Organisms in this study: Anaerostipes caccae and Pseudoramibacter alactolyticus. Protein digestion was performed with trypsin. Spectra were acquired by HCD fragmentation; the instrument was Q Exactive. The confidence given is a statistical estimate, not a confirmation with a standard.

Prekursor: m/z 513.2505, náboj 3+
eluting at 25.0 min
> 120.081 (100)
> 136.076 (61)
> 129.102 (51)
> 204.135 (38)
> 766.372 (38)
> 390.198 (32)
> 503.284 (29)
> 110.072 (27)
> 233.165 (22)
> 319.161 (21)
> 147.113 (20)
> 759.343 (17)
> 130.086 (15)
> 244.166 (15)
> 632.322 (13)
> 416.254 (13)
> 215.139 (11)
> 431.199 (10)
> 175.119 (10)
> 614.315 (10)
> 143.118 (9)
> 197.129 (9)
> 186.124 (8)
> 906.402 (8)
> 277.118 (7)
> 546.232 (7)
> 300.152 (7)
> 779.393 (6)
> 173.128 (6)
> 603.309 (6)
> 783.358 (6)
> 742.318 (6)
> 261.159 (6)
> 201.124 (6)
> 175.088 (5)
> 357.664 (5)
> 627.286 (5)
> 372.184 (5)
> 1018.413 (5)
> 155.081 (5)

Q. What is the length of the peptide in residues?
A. A total of 14 residues.

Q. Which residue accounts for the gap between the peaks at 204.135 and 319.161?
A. The gap is 115.026, which matches aspartate (D), residue mass 115.027.

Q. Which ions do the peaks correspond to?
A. 147.113 -> y1, 204.135 -> y2, 319.161 -> y3, 390.198 -> y4, 503.284 -> y5, 632.322 -> y6, 779.393 -> y7, 546.232 -> b5, 759.343 -> b7, 129.102 -> y1-18, 130.086 -> y1-17, 186.124 -> y2-18, 372.184 -> y4-18, 614.315 -> y6-18, 627.286 -> b6-18, 742.318 -> b7-17, 277.118 -> internal FE, 110.072 -> imm H, 120.081 -> imm F, 136.076 -> imm Y

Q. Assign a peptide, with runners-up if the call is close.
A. YGTHSVNFELADGK, 99%

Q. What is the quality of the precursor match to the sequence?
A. m/z calculated: 513.2476. Resulting error: +5.7 ppm.